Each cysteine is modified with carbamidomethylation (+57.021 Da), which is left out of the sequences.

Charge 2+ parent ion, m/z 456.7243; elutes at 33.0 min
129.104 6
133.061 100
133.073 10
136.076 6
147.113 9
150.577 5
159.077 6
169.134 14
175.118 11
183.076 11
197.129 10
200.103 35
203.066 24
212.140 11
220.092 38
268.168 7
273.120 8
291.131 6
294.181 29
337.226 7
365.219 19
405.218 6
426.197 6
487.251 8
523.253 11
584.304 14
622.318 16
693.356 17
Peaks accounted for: y_1 +N = 133.061 | y_2 +S = 220.092 | y_3 +A = 291.131 | y_5 +PV = 487.251 | y_6 +P = 584.304 | b_2 +AQ = 200.103 | b_4 +EP = 426.197 | b_5 +P = 523.253 | b_6 +V = 622.318 | b_7 +A = 693.356 | y_2-NH3 = 203.066 | y_3-H2O = 273.120 | b_2-NH3 = 183.076 | int AS = 159.077 | int PV-CO = 169.134 | int PV = 197.129 | int PVA = 268.168 | int PPV = 294.181 | int PPVA = 365.219
Interpretation: AQEPPVASN (0.99)
Modified residues: none
Chemical formula: C38H61N11O15
Theoretical neutral mass: 911.4349 Da
Precursor error: -0.9 ppm
Matched intensity: 84%
Backbone bonds with an ion: 7 of 8
Cleavage: one end was not made by the enzyme

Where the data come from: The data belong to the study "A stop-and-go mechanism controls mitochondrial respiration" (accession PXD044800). The specimen is from Saccharomyces cerevisiae. The sample: material: mitochondria. Proteins were cut into peptides with trypsin. Note that the instrument was Orbitrap Exploris 480.